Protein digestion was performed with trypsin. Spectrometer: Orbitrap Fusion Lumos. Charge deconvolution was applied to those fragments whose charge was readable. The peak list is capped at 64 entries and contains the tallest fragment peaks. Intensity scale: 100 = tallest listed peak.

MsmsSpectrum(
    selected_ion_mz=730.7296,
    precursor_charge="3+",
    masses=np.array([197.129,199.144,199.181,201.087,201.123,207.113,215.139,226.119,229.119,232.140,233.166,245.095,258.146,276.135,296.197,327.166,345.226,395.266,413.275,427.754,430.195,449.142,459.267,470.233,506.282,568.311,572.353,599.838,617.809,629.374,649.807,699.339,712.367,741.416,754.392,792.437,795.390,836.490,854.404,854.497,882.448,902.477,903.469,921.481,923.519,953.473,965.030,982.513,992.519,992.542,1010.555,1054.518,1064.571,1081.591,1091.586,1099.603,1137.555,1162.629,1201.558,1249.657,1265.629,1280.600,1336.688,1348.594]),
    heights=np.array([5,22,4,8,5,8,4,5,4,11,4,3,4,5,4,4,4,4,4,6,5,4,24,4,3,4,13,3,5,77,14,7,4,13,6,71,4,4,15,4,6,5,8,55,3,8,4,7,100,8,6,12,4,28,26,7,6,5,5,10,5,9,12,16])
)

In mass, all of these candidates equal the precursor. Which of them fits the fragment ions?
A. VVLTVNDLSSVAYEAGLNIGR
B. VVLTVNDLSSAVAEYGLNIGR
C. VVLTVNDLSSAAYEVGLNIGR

Answer: B

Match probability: 0.99
Peak identities:
992.519: y9
629.374: y6
792.437: y7
921.481: y8
1081.591: b11-H2O
1091.586: y10
459.267: y4
199.144: b2
572.353: y5
741.416: b7
1336.688: y13
232.140: y2
1249.657: y12
201.087: AE internal
903.469: y8-H2O
1099.603: b11
1010.555: b10-H2O
430.195: TVND internal
197.129: LT-H2O internal
201.123: TV internal
1162.629: y11
836.490: b8-H2O
413.275: b4
854.497: b8
229.119: DL internal
345.226: y3
258.146: SAV internal
395.266: b4-H2O
215.139: LT internal
923.519: b9-H2O